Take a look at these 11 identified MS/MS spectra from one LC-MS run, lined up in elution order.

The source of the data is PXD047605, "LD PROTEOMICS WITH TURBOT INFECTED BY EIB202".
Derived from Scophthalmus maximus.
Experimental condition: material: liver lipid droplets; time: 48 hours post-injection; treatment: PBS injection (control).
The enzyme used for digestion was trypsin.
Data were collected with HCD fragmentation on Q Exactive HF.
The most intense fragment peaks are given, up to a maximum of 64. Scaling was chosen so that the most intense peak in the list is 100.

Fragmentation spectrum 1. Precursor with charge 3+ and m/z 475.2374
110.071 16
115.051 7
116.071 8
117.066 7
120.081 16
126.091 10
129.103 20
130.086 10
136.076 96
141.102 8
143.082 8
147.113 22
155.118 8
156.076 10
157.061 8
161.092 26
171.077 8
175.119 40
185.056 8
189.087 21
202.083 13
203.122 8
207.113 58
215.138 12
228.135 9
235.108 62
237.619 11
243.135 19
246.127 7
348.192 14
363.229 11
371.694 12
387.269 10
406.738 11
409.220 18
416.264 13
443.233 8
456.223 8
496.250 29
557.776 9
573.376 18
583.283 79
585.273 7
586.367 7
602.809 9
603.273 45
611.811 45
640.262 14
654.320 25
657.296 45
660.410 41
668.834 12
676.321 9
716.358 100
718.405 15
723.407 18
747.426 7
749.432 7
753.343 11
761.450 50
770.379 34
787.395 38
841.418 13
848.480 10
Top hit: SNSRPDLASSSFR (very high, 99%)
Formula: C58H94N20O22; Precursor error: +3.7 ppm; Order not fixed by the main ion series: S3-D6, S11-F12
Annotation:
y1: 175.119
y3: 409.220
y4: 496.250
y5: 583.283
y6: 654.320
y11++: 611.811
y12++: 668.834
b2: 202.083
b6: 657.296
b7: 770.379
b8: 841.418
y11-H2O++: 602.809
b2-NH3: 185.056
b6-NH3: 640.262
int(SRPD): 456.223
F immonium: 120.081
Probably co-isolated: TSTSSVVLR [z=2] - b2 189.087, y3 387.269, y5 573.376, y7 761.450, y8 848.480

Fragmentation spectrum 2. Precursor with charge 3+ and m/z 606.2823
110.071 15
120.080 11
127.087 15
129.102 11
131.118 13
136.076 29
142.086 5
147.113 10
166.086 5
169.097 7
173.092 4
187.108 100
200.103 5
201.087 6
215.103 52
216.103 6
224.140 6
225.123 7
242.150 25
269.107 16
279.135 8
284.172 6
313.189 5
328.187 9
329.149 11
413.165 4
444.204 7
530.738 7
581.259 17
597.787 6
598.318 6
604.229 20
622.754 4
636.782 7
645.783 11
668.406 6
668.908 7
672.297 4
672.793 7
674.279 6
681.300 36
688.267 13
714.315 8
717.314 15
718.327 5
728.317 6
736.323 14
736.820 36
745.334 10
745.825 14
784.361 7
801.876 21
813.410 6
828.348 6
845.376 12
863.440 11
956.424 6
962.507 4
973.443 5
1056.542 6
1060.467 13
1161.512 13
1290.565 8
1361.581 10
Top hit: DVLQAETSQQLC[Carbamidomethyl]C[Carbamidomethyl]HK (very high, 99%)
Formula: C73H121N23O27S2; Precursor error: +0.4 ppm; Order not fixed by the main ion series: D1-V2
Annotation:
y1: 147.113
y2: 284.172
y3: 444.204
y4: 604.229
y5: 717.314
y6: 845.376
y7: 973.443
y8: 1060.467
y8++: 530.738
y9: 1161.512
y9++: 581.259
y10: 1290.565
y10++: 645.783
y11: 1361.581
y11++: 681.300
y12++: 745.334
y13++: 801.876
b2: 215.103
b3: 328.187
y1-H2O: 129.102
y6-NH3: 828.348
y7-NH3: 956.424
y10-H2O++: 636.782
y11-H2O++: 672.297
y11-NH3++: 672.793
y12-H2O++: 736.323
y12-NH3++: 736.820
a2: 187.108
int(AE-CO): 173.092
int(QA): 200.103
int(AE): 201.087
int(LQ): 242.150
int(LQA): 313.189
int(QAE): 329.149
H immonium: 110.071
b2 isotope: 216.103

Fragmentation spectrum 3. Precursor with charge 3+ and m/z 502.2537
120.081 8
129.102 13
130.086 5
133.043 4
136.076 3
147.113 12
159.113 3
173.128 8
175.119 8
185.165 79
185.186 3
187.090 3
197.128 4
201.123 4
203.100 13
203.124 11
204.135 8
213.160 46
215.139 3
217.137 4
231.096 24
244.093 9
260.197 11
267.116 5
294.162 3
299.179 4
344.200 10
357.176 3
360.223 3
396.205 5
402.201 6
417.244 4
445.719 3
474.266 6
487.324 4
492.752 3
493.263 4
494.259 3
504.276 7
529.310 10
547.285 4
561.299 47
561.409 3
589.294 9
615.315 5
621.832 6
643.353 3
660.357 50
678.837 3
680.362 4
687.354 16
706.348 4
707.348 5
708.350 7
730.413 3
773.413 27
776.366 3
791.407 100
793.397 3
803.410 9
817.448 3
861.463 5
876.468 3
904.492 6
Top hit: MMRPVC[Carbamidomethyl]DQVQIK (high, 90%)
Formula: C62H109N19O18S3; Precursor error: +2.2 ppm; Order not fixed by the main ion series: R3-V5, D7-Q8, V9-Q10
Annotation:
y1: 147.113
y2: 260.197
y4: 487.324
y6: 730.413
y7++: 445.719
y10++: 621.832
y11++: 687.354
b5: 615.315
y1-H2O: 129.102
y1-NH3: 130.086
y11-NH3++: 678.837
C(cam) immonium: 133.043
Probably co-isolated: VIMVGSGGVGK [z=2] - y2 204.135, b2 213.160, b3 344.200, y4 360.223, y5 417.244, y6 504.276, y7 561.299, y9 791.407, y10 904.492

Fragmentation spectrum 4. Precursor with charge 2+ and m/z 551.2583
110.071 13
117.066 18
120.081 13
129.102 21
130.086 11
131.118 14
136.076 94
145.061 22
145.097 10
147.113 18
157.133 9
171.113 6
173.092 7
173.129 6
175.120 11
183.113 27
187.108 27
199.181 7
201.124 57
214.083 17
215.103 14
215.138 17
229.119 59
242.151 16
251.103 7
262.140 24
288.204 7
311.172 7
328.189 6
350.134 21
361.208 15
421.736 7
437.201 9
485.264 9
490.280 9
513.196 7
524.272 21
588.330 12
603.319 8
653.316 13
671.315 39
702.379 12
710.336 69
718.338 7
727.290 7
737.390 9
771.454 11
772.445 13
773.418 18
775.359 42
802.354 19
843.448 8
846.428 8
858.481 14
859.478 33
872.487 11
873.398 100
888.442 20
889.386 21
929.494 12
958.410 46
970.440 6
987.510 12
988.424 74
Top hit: LDYGEYVDK (very high, 99%)
Formula: C50H72N10O18; Precursor error: -0.5 ppm; Order not fixed by the main ion series: none
Annotation:
y1: 147.113
y2: 262.140
y3: 361.208
y4: 524.272
y5: 653.316
y6: 710.336
y7: 873.398
y7++: 437.201
y8: 988.424
b2: 229.119
y1-H2O: 129.102
y1-NH3: 130.086
a2: 201.124
int(VD-CO): 187.108
int(VD): 215.103
int(YGE): 350.134
int(YGEY): 513.196
Y immonium: 136.076
Probably co-isolated: IDVAVEAAAGGK [z=2] - b3 328.189, y8 702.379, y9 773.418, y10 872.487, y11 987.510

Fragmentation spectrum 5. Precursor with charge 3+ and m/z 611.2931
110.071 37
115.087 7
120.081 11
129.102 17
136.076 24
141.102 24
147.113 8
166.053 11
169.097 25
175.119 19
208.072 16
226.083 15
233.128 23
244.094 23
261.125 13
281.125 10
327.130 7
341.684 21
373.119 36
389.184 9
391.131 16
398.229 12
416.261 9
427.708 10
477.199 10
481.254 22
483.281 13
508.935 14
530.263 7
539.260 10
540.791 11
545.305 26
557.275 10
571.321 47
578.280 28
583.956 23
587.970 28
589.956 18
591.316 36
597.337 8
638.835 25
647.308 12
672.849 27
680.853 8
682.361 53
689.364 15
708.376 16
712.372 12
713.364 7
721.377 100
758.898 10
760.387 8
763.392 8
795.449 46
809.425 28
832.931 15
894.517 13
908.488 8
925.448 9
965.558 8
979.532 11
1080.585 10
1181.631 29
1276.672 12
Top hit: ENM[Oxidation]PYTDAVIHEIQR (very high, 99%)
Formula: C78H122N22O27S; Precursor error: +0.2 ppm; Order not fixed by the main ion series: E1-N2, I13-Q14
Annotation:
y1: 175.119
y3: 416.261
y4: 545.305
y5: 682.361
y5++: 341.684
y6: 795.449
y6++: 398.229
y7: 894.517
y8: 965.558
y8++: 483.281
y9: 1080.585
y9++: 540.791
y10: 1181.631
y10++: 591.316
y11++: 672.849
y12++: 721.377
y12+++: 481.254
y13+++: 530.263
b2: 244.094
b3: 391.131
y12-H2O++: 712.372
b2-H2O: 226.083
b3-CH4SO: 327.130
b3-H2O: 373.119
int(PY-CO): 233.128
int(PY): 261.125
int(PYTD): 477.199
int(PYTDAV): 647.308
H immonium: 110.071
Y immonium: 136.076

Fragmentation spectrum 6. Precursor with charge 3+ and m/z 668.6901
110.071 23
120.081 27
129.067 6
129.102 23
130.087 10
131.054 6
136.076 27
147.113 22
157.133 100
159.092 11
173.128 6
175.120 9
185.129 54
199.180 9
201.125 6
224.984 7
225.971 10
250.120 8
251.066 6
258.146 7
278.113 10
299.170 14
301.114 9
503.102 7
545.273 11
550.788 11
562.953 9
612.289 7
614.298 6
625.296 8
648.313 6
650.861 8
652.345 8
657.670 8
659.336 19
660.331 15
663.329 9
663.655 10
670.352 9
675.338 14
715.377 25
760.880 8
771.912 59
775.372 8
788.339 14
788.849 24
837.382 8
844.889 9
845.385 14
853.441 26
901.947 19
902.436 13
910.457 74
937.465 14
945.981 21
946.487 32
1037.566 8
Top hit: LANYLETVRNLEQANQK (very high, 99%)
Formula: C86H142N26O29; Precursor error: +2.4 ppm; Order not fixed by the main ion series: T7-V8, R9-Q16
Annotation:
y1: 147.113
y9++: 550.788
y11++: 650.861
y12++: 715.377
y13++: 771.912
y14++: 853.441
y15++: 910.457
y16++: 945.981
b2: 185.129
b3: 299.170
y1-H2O: 129.102
y1-NH3: 130.087
y2-NH3: 258.146
y15-NH3++: 901.947
y16-NH3++: 937.465
a2: 157.133
int(NY-CO): 250.120
int(NY): 278.113
Y immonium: 136.076
y16++ isotope: 946.487

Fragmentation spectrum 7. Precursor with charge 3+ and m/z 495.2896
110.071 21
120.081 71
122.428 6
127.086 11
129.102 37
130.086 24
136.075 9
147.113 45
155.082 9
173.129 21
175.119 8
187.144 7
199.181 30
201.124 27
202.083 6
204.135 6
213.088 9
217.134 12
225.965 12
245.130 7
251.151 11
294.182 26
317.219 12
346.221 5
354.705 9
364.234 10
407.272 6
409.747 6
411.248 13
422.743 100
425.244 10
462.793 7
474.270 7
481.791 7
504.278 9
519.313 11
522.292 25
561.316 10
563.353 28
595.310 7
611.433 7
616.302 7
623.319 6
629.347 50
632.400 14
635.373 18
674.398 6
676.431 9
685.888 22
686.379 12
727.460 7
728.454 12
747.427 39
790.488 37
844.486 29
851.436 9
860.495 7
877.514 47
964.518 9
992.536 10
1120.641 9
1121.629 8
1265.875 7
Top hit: LLHKDELLDIFK (very high, 99%)
Formula: C70H114N16O19; Precursor error: +1.6 ppm; Order not fixed by the main ion series: E6-L7
Annotation:
y1: 147.113
y2: 294.182
y3: 407.272
y3++: 204.135
y4: 522.292
y5: 635.373
y7: 877.514
y8: 992.536
y9: 1120.641
y10++: 629.347
y11++: 685.888
b3: 364.234
b7++: 425.244
b8++: 481.791
y1-H2O: 129.102
y1-NH3: 130.086
y4-H2O: 504.278
b3-H2O: 346.221
a2: 199.181
int(LH): 251.151
H immonium: 110.071
F immonium: 120.081

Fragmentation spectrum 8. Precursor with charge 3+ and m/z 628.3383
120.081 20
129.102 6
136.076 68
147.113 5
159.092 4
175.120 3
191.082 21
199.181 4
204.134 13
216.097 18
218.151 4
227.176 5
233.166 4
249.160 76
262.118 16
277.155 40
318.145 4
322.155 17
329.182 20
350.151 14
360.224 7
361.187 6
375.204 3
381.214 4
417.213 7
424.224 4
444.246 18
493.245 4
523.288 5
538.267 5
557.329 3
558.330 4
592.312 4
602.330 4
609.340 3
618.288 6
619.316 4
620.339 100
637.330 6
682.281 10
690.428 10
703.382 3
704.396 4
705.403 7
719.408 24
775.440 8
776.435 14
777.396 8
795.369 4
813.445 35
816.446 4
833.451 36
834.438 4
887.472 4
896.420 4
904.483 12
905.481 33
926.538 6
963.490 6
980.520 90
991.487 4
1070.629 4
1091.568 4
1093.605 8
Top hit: VLNHLLPSLTLGTM[Oxidation]DSR (high, 90%)
Formula: C81H139N23O26S; Precursor error: -2.7 ppm; From protein: Monoglyceride lipase (mgll, A0A2U9BYP7); Order not fixed by the main ion series: V1-L6, P7-L9, G12-S16
Annotation:
y1: 175.120
y6: 682.281
y7: 795.369
y8: 896.420
b6: 690.428
y6-CH4SO: 618.288
y9-H2O: 991.487
b10-H2O: 1070.629
Probably co-isolated: YLFNVPYGVGK [z=2] - y1 147.113, y2 204.134, b2 277.155, y4 360.224, b3 424.224, y5 523.288, b4 538.267, y6 620.339, y7 719.408, y8 833.451, y9 980.520, y10 1093.605

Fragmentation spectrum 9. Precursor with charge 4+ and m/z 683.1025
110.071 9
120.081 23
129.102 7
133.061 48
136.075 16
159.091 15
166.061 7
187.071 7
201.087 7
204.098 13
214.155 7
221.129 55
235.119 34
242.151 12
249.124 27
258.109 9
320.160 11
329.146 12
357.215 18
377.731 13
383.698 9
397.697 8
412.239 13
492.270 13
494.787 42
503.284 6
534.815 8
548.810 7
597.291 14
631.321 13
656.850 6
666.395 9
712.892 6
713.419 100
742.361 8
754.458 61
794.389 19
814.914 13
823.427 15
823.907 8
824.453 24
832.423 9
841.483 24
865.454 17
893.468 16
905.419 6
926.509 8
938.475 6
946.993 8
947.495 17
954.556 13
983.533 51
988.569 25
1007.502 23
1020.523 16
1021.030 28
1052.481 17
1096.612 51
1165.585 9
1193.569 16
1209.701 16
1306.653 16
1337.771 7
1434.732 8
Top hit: TFAEQIFYTGFIHADPHPGNVLVR (high, 90%)
Formula: C128H185N33O34; Precursor error: +1.7 ppm; Order not fixed by the main ion series: T1-F2, E4-I6, T9-F11, I12-D15, P16-H17, P18-R24
Annotation:
y7: 754.458
y7++: 377.731
y9: 988.569
y9++: 494.787
y13++: 712.892
y16++: 865.454
y17++: 946.993
y18++: 1020.523
b2: 249.124
b3: 320.160
y17-NH3++: 938.475
a2: 221.129
int(AEQ): 329.146
H immonium: 110.071
F immonium: 120.081
Y immonium: 136.075
y17++ isotope: 947.495
y18++ isotope: 1021.030
Probably co-isolated: KGPNIVGPYGLLQPIADGIK [z=3] - y5 503.284, b7 666.395, y7 713.419, y8 841.483, b9 926.509, y9 954.556, b10 983.533, b11 1096.612, b12 1209.701

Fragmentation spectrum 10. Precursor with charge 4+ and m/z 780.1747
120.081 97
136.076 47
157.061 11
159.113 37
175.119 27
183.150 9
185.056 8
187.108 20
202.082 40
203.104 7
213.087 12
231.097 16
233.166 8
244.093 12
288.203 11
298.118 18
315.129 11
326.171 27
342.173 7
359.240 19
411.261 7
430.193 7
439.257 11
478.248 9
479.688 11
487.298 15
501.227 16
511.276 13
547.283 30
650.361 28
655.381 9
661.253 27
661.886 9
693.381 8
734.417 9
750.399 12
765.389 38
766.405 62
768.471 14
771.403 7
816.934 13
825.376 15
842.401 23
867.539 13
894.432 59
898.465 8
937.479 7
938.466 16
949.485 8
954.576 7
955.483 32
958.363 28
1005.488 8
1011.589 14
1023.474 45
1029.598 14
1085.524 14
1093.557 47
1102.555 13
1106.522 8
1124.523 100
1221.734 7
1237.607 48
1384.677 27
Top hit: KADIINIVSGPITYTPDLLPM[Oxidation]VGPHQGVR (high, 90%)
Formula: C140H229N37O41S; Precursor error: +0.1 ppm; From protein: Dimethylglycine dehydrogenase, mitochondrial (DMGDH, A0A2U9B9R3); Order not fixed by the main ion series: K1-N6, P11-I12, P16-L19, P20-V22, P24-V28
Annotation:
y1: 175.119
y6: 693.381
y7: 750.399
y10: 1093.557
y10++: 547.283
y14++: 766.405
y14+++: 511.276
y15++: 816.934
y16++: 898.465
b6: 655.381
b7: 768.471
b8: 867.539
b9: 954.576
b10: 1011.589
b12: 1221.734
b13++: 661.886
b14-H2O++: 734.417
int(PDL): 326.171
int(PDLL): 439.257
Y immonium: 136.076
Probably co-isolated: SVNEALNNLFITEEDYQALR [z=3] - b2 187.108, y2 288.203, y3 359.240, b4 430.193, y4 487.298, y5 650.361, y6 765.389, b8 842.401, y7 894.432, b9 955.483, y8 1023.474, b10 1102.555, y9 1124.523, y10 1237.607, y11 1384.677

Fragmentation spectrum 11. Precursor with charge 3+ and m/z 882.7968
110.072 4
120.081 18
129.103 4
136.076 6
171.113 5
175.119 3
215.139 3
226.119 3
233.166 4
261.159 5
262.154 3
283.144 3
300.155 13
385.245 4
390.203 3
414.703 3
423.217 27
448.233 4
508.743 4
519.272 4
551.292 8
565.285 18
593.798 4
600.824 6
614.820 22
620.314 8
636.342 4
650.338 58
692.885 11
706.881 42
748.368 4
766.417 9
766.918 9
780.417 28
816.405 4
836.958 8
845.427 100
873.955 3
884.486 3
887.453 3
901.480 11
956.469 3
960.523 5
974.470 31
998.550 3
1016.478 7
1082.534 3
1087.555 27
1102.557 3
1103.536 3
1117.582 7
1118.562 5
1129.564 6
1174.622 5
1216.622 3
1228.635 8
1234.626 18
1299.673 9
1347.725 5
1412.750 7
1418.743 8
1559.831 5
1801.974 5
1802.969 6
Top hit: LGEIAEEHHLVALFLEPQTAWSR (very high, 99%)
Formula: C121H184N32O35; Precursor error: +3.2 ppm; From protein: 2',3'-cyclic-nucleotide 3'-phosphodiesterase (cnp, A0A8D3A4N8); Order not fixed by the main ion series: L1-G2, A5-H8
Annotation:
y1: 175.119
y2: 262.154
y3: 448.233
y4: 519.272
y5: 620.314
y6: 748.368
y7: 845.427
y7++: 423.217
y8: 974.470
y9: 1087.555
y10: 1234.626
y11: 1347.725
y12: 1418.743
y15++: 884.486
y19++: 1117.582
b2: 171.113
b3: 300.155
b9: 1016.478
b9++: 508.743
b10: 1129.564
b10++: 565.285
b11: 1228.635
b11++: 614.820
b12: 1299.673
b12++: 650.338
b13: 1412.750
b13++: 706.881
b14: 1559.831
b14++: 780.417
b15++: 836.958
b16: 1801.974
b16++: 901.480
y7-NH3++: 414.703
y8-H2O: 956.469
y10-H2O: 1216.622
int(PQ): 226.119
int(LF-CO): 233.166
int(LF): 261.159
int(FLE): 390.203
H immonium: 110.072
F immonium: 120.081
b16 isotope: 1802.969